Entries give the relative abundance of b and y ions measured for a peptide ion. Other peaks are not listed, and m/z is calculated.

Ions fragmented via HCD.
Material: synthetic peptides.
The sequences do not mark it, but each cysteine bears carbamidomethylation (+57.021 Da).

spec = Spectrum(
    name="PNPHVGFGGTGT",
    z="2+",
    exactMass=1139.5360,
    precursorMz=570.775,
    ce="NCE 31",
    mz_array=[212.103, 929.448, 120.066, 446.215, 545.283, 177.087, 511.246, 863.416, 596.267, 482.735, 964.464, 749.373, 806.394, 695.336, 602.305, 432.212, 1021.485, 1043.490, 832.395, 392.178, 278.135, 465.227, 403.701, 335.156, 522.249, 309.156],
    intensity_array=[100, 63, 61, 48, 48, 35, 27, 26, 25, 24, 24, 20, 16, 15, 14, 13, 12, 12, 11, 9, 6, 6, 5, 3, 3, 2],
    label=["b2", "y10", "y1", "b4", "b5", "y2", "b11++", "b9", "y7", "b10++", "b10", "b7", "b8", "y8", "b6", "b9++", "b11", "y11", "y9", "y5", "y3", "y10++", "b8++", "y4", "y11++", "b3"]
)

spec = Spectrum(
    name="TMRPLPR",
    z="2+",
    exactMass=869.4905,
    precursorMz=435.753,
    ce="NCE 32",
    mz_array=[482.309, 599.333, 175.119, 389.197, 272.172, 233.095, 696.386, 319.708, 385.229, 241.658, 486.249, 638.410],
    intensity_array=[100, 35, 31, 24, 11, 10, 7, 6, 6, 3, 3, 1],
    label=["y4", "b5", "y1", "b3", "y2", "b2", "b6", "y5++", "y6++", "y4++", "b4", "y5"]
)

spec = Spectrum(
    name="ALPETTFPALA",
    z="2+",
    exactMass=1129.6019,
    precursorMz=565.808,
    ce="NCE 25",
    mz_array=[928.477, 203.139, 371.229, 760.388, 185.128, 857.440, 946.488, 518.297, 613.319, 282.181],
    intensity_array=[100, 62, 43, 29, 27, 23, 19, 17, 12, 8],
    label=["b9", "y2", "y4", "b7", "b2", "b8", "y9", "y5", "b6", "b3"]
)

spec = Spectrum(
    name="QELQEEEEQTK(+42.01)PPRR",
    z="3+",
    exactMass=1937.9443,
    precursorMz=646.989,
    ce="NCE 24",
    mz_array=[720.857, 841.429, 656.336, 784.887, 591.815, 258.108, 263.166, 371.193, 527.294, 905.950, 462.772, 398.743, 175.119, 348.219, 499.251, 525.326],
    intensity_array=[100, 60, 56, 52, 26, 21, 20, 15, 12, 9, 8, 4, 2, 2, 2, 2],
    label=["y11++", "y13++", "y10++", "y12++", "y9++", "b2", "y4++", "b3", "y8++", "y14++", "y7++", "y6++", "y1", "y5++", "b4", "y4"]
)

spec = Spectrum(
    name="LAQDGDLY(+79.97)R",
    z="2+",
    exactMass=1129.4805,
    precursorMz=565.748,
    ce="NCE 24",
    mz_array=[473.687, 818.308, 703.281, 509.206, 185.128, 531.233, 1017.404, 418.149, 313.187, 946.367, 428.214, 646.260, 175.119, 352.144, 600.262],
    intensity_array=[100, 89, 51, 37, 31, 22, 22, 19, 18, 18, 14, 10, 7, 5, 3],
    label=["y7++", "y6", "y5", "y8++", "b2", "y3", "y8", "y2", "b3", "y7", "b4", "y4", "y1", "y5++", "b6"]
)

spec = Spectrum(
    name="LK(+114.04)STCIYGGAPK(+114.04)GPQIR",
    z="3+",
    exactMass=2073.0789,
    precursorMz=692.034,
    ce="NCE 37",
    mz_array=[909.526, 455.267, 570.336, 1094.607, 812.474, 1257.670, 704.340, 817.424, 1037.585, 175.119, 513.314, 980.564, 356.229, 490.785, 288.203, 443.261],
    intensity_array=[100, 81, 68, 49, 30, 28, 24, 16, 16, 15, 15, 10, 8, 5, 4, 3],
    label=["y7", "y7++", "y5", "y10", "y6", "y11", "b5", "b6", "y9", "y1", "y4", "y8", "b2", "y8++", "y2", "b3"]
)